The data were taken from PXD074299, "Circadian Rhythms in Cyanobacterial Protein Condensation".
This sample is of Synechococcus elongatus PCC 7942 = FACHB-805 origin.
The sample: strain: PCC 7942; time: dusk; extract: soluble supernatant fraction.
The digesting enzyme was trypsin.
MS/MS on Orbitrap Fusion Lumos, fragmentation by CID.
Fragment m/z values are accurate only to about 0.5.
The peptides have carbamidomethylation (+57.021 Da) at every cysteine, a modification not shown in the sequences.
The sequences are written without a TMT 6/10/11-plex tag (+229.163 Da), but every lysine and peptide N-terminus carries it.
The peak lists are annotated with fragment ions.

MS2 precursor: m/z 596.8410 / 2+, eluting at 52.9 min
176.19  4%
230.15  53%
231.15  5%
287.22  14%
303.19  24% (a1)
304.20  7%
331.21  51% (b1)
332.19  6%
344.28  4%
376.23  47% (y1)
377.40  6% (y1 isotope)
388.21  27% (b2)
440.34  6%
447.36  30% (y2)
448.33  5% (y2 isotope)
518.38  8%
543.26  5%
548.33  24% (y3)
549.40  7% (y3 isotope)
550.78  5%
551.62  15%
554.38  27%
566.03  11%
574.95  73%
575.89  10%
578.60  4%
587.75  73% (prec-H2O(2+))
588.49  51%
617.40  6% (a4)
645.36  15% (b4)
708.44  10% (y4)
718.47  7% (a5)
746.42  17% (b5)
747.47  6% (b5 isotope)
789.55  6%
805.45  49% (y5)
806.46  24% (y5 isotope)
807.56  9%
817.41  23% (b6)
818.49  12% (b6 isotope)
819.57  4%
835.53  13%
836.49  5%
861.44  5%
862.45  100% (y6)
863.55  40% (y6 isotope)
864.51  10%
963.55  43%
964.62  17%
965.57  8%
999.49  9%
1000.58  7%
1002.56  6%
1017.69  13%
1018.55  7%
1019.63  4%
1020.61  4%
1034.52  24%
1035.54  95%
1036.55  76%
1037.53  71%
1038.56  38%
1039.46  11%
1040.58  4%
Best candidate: TGPCTAK, 0.99
PTMs: only the fixed ones | Calculated monoisotopic mass: 1191.6687 Da | Precursor error: -1.1 ppm | Intensity explained: 43% | Cleavages seen: 6 of 6 | From protein: UDP-3-O-acylglucosamine N-acyltransferase (lpxD, Q31N90) | Location: 14-20 | Organism: Synechococcus elongatus | Measured neutral mass: 1191.667 Da | Order not shown by the fragments: none